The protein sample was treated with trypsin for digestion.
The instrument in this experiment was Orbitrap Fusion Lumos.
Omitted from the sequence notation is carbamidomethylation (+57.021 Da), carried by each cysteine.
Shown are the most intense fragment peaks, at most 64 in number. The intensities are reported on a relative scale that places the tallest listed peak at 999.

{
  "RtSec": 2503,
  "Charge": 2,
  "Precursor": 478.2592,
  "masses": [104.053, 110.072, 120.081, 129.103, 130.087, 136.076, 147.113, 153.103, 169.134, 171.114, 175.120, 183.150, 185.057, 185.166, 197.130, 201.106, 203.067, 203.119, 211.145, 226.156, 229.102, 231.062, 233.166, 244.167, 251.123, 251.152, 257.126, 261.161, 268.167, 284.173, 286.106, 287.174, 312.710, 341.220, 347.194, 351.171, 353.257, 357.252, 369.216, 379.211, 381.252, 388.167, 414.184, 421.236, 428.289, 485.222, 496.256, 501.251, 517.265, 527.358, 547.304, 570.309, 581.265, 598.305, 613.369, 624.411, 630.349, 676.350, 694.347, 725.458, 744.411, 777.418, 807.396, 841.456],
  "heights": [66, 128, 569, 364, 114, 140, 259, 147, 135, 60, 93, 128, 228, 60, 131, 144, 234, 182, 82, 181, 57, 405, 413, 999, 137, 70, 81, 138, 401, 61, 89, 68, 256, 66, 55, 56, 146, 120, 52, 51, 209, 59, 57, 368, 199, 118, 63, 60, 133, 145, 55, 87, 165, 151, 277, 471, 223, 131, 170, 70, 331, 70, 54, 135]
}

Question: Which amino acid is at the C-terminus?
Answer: Lysine (K).

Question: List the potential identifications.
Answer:
* DDTPVALPK - secure

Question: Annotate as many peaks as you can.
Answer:
129.103  y1-18
130.087  y1-17
147.113  y1
203.067  a2
226.156  y2-18
231.062  b2
244.167  y2
268.167  int PVA
312.710  y6^2
357.252  y3
369.216  int TPVA
381.252  int PVAL
428.289  y4
527.358  y5
581.265  b6-18
624.411  y6
694.347  b7-18
725.458  y7

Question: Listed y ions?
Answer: y1, y2, y3, y4, y5, y6 and y7.

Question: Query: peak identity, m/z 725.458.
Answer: The peak at m/z 725.458 is the ion y7, which here means the last 7 residues (TPVALPK), charge 1+.

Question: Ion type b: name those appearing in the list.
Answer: b2.

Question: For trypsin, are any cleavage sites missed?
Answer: There are none.